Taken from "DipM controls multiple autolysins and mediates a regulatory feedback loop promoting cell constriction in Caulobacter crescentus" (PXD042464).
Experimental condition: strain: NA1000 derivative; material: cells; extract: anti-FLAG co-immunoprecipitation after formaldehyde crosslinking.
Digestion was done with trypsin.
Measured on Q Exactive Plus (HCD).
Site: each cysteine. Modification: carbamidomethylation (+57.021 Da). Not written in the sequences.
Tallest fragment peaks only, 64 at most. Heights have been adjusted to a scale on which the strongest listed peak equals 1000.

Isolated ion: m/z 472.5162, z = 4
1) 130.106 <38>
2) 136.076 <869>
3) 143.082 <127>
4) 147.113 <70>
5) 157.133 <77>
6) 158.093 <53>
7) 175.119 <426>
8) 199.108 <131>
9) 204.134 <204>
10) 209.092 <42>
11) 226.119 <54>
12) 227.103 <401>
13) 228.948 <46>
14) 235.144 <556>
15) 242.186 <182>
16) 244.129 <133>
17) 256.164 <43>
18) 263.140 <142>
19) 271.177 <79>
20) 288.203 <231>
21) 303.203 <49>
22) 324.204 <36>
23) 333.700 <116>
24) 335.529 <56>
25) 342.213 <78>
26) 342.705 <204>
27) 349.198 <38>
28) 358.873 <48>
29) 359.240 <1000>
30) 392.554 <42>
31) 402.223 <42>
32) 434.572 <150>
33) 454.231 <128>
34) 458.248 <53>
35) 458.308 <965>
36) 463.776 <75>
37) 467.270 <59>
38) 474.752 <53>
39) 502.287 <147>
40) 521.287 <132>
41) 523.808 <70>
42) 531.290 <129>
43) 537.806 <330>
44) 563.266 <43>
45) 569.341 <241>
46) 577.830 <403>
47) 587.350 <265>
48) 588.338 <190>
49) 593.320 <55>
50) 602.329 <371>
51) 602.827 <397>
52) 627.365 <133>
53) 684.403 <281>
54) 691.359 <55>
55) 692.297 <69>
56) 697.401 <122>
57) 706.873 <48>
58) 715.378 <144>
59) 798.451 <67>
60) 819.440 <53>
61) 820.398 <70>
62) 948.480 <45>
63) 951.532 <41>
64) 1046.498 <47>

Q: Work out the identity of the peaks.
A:
175.119: y1+ +R
288.203: y2+ +L
359.240: y3+ +A
458.308: y4+ +V
587.350: y5+ +E
684.403: y6+ +P
342.705: y6++
143.082: b2+ +AA
256.164: b3+ +L
502.287: b10++
537.806: b11++ +A
358.873: b11+++
602.329: b12++ +E
715.378: b14++ +PE
158.093: y1-NH3+
271.177: y2-NH3+
342.213: y3-NH3+
569.341: y5-H2O+
333.700: y6-H2O++
593.320: b12-H2O++
199.108: int PE-CO
209.092: int PE-H2O
227.103: int PE
242.186: int LK
602.827: b12++ iso1

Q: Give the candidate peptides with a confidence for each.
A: AALKKPEAHGAEPEVALR (almost certain)

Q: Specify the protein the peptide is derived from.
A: Zinc-finger pilus regulatory protein ZitP (zitP, A0A0H3CAB7), residues 265 to 282.

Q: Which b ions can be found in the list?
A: b2, b3, b10, b11, b12 and b14.

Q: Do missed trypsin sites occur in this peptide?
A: 1 skipped, after K4.

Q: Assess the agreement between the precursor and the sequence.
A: We calculate m/z 472.5166, so the error is -0.9 ppm.